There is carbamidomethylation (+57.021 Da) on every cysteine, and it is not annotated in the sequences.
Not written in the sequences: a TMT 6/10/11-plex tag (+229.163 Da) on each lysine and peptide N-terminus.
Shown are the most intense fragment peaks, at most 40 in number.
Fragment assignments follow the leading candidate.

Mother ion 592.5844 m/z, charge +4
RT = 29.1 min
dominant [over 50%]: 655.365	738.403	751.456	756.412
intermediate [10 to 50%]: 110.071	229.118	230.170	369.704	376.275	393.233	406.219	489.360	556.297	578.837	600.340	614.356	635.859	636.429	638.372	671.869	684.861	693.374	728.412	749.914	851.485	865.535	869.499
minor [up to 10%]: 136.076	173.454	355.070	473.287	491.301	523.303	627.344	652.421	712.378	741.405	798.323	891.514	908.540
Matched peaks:
376.275,y1+
489.360,y2+
636.429,y3+
751.456,y4+
908.540,y5+
523.303,y6++
600.340,y8++
635.859,y9++
693.374,y10++
749.914,y11++
393.233,b1+
556.297,b2+
655.365,b3+
756.412,b4+
869.499,b5+
891.514,y5-NH3+
627.344,y9-NH3++
684.861,y10-NH3++
741.405,y11-NH3++
738.403,b4-H2O+
851.485,b5-H2O+
229.118,int ID
110.071,imm(H)
136.076,imm(Y)
230.170,cleaved tag
Matches:
* YYVTIIDAPGHR(cit)DFIK (0.90)
Modifications: citrullination on R12; Calculated monoisotopic mass: 2366.3040 Da; Precursor error: +1.9 ppm; Share of listed intensity explained: 78%; Cleavages seen: 14 of 15; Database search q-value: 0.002; Order not shown by the fragments: P9-G10

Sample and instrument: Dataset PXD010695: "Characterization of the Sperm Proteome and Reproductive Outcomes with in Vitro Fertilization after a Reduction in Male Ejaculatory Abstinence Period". The sample derives from Homo sapiens. The sample: material: sperm from semen; clinical group: normal. Cleavage enzyme: trypsin. Precursors were fragmented using HCD; instrument: Orbitrap Fusion.